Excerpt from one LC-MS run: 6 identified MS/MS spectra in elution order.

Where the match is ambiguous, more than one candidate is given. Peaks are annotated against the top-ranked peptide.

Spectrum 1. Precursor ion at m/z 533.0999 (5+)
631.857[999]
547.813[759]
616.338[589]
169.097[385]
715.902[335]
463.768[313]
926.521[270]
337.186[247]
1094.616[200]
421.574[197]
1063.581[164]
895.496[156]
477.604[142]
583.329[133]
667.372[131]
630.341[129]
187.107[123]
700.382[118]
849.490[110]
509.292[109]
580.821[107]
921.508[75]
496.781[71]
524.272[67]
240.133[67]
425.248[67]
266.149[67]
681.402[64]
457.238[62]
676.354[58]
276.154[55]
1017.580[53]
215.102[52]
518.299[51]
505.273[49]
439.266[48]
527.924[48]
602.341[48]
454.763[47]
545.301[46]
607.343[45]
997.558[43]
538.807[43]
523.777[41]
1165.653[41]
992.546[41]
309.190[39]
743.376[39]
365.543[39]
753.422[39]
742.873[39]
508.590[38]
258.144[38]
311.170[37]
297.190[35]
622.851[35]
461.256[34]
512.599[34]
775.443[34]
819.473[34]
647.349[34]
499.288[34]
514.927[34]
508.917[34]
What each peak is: y2 276.154 | y5 630.341 | y8 926.521 | y8++ 463.768 | y9 997.558 | y9++ 499.288 | y10 1094.616 | y10++ 547.813 | y10+++ 365.543 | y11 1165.653 | y11++ 583.329 | y12++ 631.857 | y12+++ 421.574 | y13++ 667.372 | y14++ 715.902 | y14+++ 477.604 | y25+++ 849.490 | b2 215.102 | b3 457.238 | b6 753.422 | b8 895.496 | b9 992.546 | b9++ 496.781 | b10 1063.581 | b11++ 580.821 | b12++ 616.338 | b14++ 700.382 | y2-H2O 258.144 | y8-H2O++ 454.763 | y10-H2O++ 538.807 | y12-H2O++ 622.851 | b10-NH3++ 523.777 | b12-H2O++ 607.343 | a2 187.107 | PA internal 169.097 | PAA internal 240.133 | PAP internal 266.149 | KPA internal 297.190 | PAAA internal 311.170 | APAP internal 337.186 | PAPAPA internal 505.273
Call: DVK[GG]KPAAAPAPAPAPAPAPAKPKEEK [probable]
PTMs: a diglycine remnant of ubiquitin on K3
Measured neutral mass: 2660.463 Da

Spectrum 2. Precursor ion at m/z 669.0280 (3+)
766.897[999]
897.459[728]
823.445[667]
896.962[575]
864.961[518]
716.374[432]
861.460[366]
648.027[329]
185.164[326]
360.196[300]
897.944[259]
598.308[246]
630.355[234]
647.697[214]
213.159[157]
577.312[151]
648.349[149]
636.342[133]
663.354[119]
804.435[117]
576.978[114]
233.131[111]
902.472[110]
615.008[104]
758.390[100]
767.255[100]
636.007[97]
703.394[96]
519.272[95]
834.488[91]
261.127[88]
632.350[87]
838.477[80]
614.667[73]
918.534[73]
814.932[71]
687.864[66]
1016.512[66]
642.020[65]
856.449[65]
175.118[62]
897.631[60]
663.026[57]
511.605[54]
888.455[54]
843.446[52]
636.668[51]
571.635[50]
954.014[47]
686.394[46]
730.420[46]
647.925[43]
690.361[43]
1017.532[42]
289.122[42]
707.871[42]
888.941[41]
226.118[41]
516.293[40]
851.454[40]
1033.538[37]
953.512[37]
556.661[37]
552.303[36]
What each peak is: y1 175.118 | y11++ 630.355 | y12++ 687.864 | y13++ 716.374 | y14++ 766.897 | y15++ 823.445 | y16++ 896.962 | y16+++ 598.308 | y17++ 953.512 | y17+++ 636.007 | b2 213.159 | b3 360.196 | y13-NH3++ 707.871 | y14-NH3++ 758.390 | y15-NH3++ 814.932 | y16-CH4SO++ 864.961 | y16-NH3++ 888.455 | a2 185.164 | p-CH4SO+++ 647.697 | p-H2O+++ 663.026 | p-NH3+++ 663.354 | IM[Oxidation]-CO internal 233.131 | IM[Oxidation] internal 261.127 | y17+++ M+1 636.342 | p-CH4SO+++ M+1 648.027 | y16++ M+1 897.459 | y17++ M+1 954.014
Call: VIM[Oxidation]ITGDNKGTAIAIC[Carbamidomethyl]RR [probable]
PTMs: oxidation on M3 and carbamidomethylation on C16
Measured neutral mass: 2004.062 Da

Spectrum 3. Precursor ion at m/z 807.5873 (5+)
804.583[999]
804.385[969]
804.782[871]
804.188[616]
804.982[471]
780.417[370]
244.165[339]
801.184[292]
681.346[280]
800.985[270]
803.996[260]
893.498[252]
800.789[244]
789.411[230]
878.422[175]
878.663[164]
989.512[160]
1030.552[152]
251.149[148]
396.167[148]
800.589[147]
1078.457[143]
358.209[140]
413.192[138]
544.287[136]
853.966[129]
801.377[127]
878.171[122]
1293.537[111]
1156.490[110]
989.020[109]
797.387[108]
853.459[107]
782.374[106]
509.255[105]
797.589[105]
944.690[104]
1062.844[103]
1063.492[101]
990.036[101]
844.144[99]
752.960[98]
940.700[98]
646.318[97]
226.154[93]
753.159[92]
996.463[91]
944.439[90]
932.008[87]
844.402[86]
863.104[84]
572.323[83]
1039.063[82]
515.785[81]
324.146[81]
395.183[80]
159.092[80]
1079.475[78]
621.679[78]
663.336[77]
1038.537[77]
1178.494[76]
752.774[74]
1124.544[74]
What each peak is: y2 244.165 | y3 358.209 | y4 544.287 | y5 681.346 | y6 780.417 | y7 893.498 | y8 1030.552 | y8++ 515.785 | y9++ 572.323 | y13++ 789.411 | y14++ 853.459 | y17++ 989.020 | y23+++ 863.104 | b3 413.192 | b5 663.336 | y2-H2O 226.154 | b3-H2O 395.183 | b3-NH3 396.167 | b4-NH3 509.255 | b10-NH3 1178.494 | b11-NH3 1293.537 | b21-NH3++ 1156.490 | p-NH3^5 804.188 | immonium W 159.092 | p-NH3^5 M+1 804.385 | p-NH3^5 M+2 804.583 | p-NH3^5 M+3 804.782 | y14++ M+1 853.966
Call: QFHLHWGSSDDHGSEHTVDGVKYAAELHLVHWNPK [probable]
PTMs: none
Measured neutral mass: 4032.900 Da

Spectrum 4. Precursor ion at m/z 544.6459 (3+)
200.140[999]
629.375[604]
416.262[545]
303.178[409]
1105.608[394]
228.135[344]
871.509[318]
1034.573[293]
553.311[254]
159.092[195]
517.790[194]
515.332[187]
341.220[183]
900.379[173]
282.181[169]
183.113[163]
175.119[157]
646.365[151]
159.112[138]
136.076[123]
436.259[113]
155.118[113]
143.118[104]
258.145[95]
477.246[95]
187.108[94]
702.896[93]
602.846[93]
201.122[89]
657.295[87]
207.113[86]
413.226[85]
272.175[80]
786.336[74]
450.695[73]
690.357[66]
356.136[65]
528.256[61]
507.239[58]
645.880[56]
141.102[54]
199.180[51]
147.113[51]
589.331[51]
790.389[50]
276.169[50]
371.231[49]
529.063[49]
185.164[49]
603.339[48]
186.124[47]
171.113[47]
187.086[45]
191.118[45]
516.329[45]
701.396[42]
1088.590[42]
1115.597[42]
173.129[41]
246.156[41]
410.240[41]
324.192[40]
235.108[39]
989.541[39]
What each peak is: y1 175.119 | y2 246.156 | y3 303.178 | y4 416.262 | y5 515.332 | y6 629.375 | y7 871.509 | y7++ 436.259 | y8 1034.573 | y8++ 517.790 | y9 1105.608 | y9++ 553.311 | y10++ 602.846 | y11++ 646.365 | y12++ 702.896 | b2 228.135 | b3 341.220 | y9-NH3 1088.590 | b3-NH3 324.192 | b4-H2O 410.240 | a2 200.140 | VA-CO internal 143.118 | SV-CO internal 159.112 | VA internal 171.113 | LS-CO internal 173.129 | LS-H2O internal 183.113 | SV internal 187.108 | LS internal 201.122 | AY-CO internal 207.113 | AY internal 235.108 | SVA internal 258.145 | LSVA internal 371.231 | AYK[GG] internal 477.246 | immonium Y 136.076
Call: NLLSVAYK[GG]NVIGAR [confident]
PTMs: a diglycine remnant of ubiquitin on K8
Measured neutral mass: 1630.916 Da

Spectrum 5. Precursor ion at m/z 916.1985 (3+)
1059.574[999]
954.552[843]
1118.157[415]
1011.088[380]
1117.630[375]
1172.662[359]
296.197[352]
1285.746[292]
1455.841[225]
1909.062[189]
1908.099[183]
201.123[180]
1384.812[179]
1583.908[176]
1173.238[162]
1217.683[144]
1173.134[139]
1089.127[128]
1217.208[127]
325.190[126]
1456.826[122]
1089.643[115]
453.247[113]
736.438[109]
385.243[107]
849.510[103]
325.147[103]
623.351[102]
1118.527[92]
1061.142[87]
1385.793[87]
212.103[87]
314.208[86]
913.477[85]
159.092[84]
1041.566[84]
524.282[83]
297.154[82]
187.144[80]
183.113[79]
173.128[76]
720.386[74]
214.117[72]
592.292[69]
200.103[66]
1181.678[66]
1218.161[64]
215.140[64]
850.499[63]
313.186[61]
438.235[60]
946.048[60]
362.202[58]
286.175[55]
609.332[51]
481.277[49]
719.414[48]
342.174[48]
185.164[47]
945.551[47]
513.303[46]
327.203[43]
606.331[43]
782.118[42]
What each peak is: y3 362.202 | y5 592.292 | y6 720.386 | y8 1059.574 | y9 1172.662 | y10 1285.746 | y11 1384.812 | y12 1455.841 | y13 1583.908 | y16 1908.099 | y16++ 954.552 | y17++ 1011.088 | y19++ 1089.127 | y21++ 1181.678 | b2 201.123 | b3 314.208 | b4 385.243 | b5 513.303 | y8-H2O 1041.566 | y12-H2O++ 719.414 | y16-H2O++ 945.551 | b2-H2O 183.113 | b3-H2O 296.197 | b7-H2O 609.332 | a2 173.128 | TI-CO internal 187.144 | AQ internal 200.103 | PN internal 212.103 | GGV internal 214.117 | TI internal 215.140 | TIA internal 286.175 | IAQ internal 313.186 | GGVL internal 327.203 | QGGV internal 342.174 | PNIQ internal 453.247 | PNIQA internal 524.282 | PNIQAV internal 623.351 | y16-H2O++ M+1 946.048
Call: VTIAQGGVLPNIQAVLLPK[GG]KTESQK [probable] / VTIAQGGVLPNIQAVLLPKK[GG]TESQK [unlikely]
The peaks do not settle the modification site.
PTMs: a diglycine remnant of ubiquitin on K19
Measured neutral mass: 2745.574 Da

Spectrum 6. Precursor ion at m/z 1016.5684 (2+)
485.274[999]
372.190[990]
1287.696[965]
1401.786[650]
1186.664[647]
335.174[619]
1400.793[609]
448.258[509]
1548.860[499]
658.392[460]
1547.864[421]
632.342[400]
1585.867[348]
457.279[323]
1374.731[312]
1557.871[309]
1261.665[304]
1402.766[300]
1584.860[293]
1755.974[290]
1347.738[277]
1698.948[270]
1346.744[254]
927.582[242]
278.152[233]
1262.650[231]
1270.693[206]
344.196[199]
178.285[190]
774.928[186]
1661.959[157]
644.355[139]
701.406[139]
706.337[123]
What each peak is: y2 278.152 | y3 335.174 | y4 448.258 | y6 658.392 | y8 927.582 | y11 1186.664 | y12 1287.696 | y12++ 644.355 | y13 1400.793 | y14 1547.864 | b3 372.190 | b4 485.274 | b5 632.342 | b11 1261.665 | b12 1374.731 | b14 1584.860 | y12-NH3 1270.693 | a3 344.196 | a4 457.279 | a12 1346.744 | a12 M+1 1347.738 | y13 M+1 1401.786 | y14 M+1 1548.860 | b14 M+1 1585.867
Call: [Gln->pyro-Glu]-QFLLFLTGSDRIPILGMK [confident]
PTMs: cyclisation to pyroglutamate on the N-terminus
Measured neutral mass: 2031.122 Da

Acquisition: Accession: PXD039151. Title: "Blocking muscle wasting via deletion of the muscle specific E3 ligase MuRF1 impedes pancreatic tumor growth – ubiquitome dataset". The sample was obtained from Mus musculus. Recorded for this sample: material: tibialis anterior muscle (pooled); extract: diGly (K-ε-GG) ubiquitin remnant peptide enrichment. The digest was prepared with trypsin. Acquisition: HCD on Orbitrap Fusion Lumos.